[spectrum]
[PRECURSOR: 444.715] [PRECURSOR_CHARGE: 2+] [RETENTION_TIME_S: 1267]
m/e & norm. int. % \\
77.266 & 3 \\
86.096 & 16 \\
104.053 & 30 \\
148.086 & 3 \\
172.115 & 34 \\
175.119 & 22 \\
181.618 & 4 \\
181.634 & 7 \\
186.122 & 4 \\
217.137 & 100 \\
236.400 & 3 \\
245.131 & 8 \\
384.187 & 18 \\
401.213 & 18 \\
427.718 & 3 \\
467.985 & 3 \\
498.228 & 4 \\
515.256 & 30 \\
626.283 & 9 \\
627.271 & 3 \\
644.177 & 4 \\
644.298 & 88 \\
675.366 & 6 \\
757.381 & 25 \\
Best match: MIENPER (0.99)
Elemental formula: C36H61N11O13S; Calculated mass: 887.4171 Da; Share of listed intensity explained: 83%; Observed mass: 887.415 Da; Specificity: one end was not made by the enzyme; Order not shown by the fragments: P5-E6
Peak annotations:
mz,ion
86.096,L/I immonium
104.053,M immonium
175.119,y1
217.137,a2
245.131,b2
384.187,y3-NH3
401.213,y3
498.228,y4-NH3
515.256,y4
626.283,y5-H2O
627.271,y5-NH3
644.298,y5
757.381,y6

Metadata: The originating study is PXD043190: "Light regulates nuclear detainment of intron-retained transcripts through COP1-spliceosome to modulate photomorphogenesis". Material from Arabidopsis thaliana was analysed. Sample conditions: genotype: DCS1 overexpression (YFP tag); treatment: immunoprecipitation bait DCS1 (YFP tag). The digest was prepared with trypsin. Instrument: Orbitrap Fusion, HCD.